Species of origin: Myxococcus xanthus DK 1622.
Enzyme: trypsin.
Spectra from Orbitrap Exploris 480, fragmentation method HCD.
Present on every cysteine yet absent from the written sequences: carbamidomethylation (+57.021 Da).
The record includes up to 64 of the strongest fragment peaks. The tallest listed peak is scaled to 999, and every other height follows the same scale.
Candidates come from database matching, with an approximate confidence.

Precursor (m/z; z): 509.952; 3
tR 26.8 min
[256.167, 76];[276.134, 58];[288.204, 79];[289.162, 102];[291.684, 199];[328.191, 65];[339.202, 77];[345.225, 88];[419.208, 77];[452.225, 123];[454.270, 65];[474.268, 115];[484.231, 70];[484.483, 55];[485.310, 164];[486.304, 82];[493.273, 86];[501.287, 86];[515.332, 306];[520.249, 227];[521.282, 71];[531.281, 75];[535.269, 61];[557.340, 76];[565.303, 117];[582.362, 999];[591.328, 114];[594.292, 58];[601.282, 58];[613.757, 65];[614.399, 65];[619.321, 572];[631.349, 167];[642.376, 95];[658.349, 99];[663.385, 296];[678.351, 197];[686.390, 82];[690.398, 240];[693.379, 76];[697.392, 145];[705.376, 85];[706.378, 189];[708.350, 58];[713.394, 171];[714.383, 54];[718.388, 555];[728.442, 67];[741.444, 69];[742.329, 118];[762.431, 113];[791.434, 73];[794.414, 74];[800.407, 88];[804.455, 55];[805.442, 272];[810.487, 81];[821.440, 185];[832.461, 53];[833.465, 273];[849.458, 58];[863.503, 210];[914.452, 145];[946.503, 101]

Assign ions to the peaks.
485.310,y5
582.362,y6
291.684,y6^2+
697.392,y7
810.487,y8
686.390,y13^2+
419.208,b3
520.249,b4
619.321,b5
718.388,b6
946.503,b8
591.328,a5
690.398,a6
339.202,int PGLA

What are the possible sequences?
RFDTVVLDPPGLAK (90%)

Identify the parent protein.
RlmI-like PUA domain-containing protein (MXAN_1988, Q1DAV0), residues 295 to 308.

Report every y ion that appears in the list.
y5, y6, y7, y8 and y13.

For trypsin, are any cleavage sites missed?
1 missed, following R1.

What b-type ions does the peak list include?
b3, b4, b5, b6 and b8.